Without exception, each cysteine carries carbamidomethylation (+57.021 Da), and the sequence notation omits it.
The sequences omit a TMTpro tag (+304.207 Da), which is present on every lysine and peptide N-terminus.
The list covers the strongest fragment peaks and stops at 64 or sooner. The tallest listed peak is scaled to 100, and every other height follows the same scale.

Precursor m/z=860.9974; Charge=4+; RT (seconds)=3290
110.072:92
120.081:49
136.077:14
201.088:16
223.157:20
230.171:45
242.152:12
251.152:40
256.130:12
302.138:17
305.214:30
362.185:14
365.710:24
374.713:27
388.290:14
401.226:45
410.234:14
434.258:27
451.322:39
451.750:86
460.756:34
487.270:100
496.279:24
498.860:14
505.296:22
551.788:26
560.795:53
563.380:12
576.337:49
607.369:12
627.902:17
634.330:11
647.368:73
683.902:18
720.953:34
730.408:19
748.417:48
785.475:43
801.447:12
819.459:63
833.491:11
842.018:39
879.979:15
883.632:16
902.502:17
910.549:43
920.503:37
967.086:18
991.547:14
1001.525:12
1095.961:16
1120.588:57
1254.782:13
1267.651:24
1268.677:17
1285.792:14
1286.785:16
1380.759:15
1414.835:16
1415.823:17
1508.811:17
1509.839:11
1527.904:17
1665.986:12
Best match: EAAATATAEFLQLHLESVEELKK (very high, 99%)
Matched intensity: 61% | Bonds covered: 21 of 22 | From protein: Syntaxin-17 (Stx17, Q9D0I4) | Location: 96-118 | Observed mass: 3439.960 Da | Order not fixed by the main ion series: S17-V18
Fragment annotation: 451.322 is y1 +K | 883.632 is y2 +K | 498.860 is y3++ +L | 563.380 is y4++ +E | 1254.782 is y5 +E | 627.902 is y5++ | 720.953 is y7++ +SV | 785.475 is y8++ +E | 842.018 is y9++ +L | 910.549 is y10++ +H | 607.369 is y10+++ | 967.086 is y11++ +L | 434.258 is b1 +E | 505.296 is b2 +A | 576.337 is b3 +A | 647.368 is b4 +A | 748.417 is b5 +T | 819.459 is b6 +A | 920.503 is b7 +T | 991.547 is b8 +A | 1120.588 is b9 +E | 1267.651 is b10 +F | 1380.759 is b11 +L | 1508.811 is b12 +Q | 879.979 is b14++ +LH | 1665.986 is y9-NH3 | 833.491 is y9-NH3++ | 730.408 is b5-H2O | 801.447 is b6-H2O | 902.502 is b7-H2O | 201.088 is internal-AE | 223.157 is internal-LH-CO | 242.152 is internal-LQ | 251.152 is internal-LH | 302.138 is internal-TAE | 110.072 is imm H | 120.081 is imm F | 305.214 is whole tag

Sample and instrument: Sampled organism(s): Mus musculus. Recorded for this sample: material: medial prefrontal cortex. The digesting enzyme was trypsin. MS used: Orbitrap Fusion Lumos.